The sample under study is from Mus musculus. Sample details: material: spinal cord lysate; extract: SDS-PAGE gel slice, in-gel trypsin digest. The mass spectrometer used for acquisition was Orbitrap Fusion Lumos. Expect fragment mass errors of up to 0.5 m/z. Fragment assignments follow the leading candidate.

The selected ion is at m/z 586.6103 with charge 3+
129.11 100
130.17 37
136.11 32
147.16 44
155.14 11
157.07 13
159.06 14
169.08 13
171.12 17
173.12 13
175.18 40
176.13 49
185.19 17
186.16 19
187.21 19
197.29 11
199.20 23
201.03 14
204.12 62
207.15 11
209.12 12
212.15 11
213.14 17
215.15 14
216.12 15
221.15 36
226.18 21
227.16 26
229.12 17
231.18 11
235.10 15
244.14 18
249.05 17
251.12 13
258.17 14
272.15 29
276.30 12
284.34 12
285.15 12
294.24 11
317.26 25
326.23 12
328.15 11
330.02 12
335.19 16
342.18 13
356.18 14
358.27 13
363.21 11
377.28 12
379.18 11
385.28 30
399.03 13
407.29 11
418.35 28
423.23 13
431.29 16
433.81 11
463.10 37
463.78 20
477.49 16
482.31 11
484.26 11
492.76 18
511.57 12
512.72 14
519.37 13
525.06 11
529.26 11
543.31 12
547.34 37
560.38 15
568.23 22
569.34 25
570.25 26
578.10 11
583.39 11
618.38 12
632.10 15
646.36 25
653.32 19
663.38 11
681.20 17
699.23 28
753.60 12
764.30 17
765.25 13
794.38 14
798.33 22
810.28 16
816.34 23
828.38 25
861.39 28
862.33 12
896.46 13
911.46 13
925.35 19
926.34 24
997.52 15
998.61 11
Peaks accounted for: y1 = 147.16, y2 = 204.12, y3 = 317.26, y4 = 418.35, y5 = 547.34, y6 = 646.36, y8 = 896.46, y9 = 997.52, b2 = 235.10, b3 = 363.21, y1-H2O = 129.11, y2-H2O = 186.16, a2 = 207.15, a3 = 335.19, immonium Y = 136.11, y9 isotope = 998.61
What it could be:
1) M[Oxidation]SQNFHTSYVETLGK | 99%
Error: +0.0 ppm; Explained intensity: 24%; Protein's organism: Mus musculus; Observed mass: 1756.809 Da; Order taken from the database: M1-S2, N4-H6, S8-Y9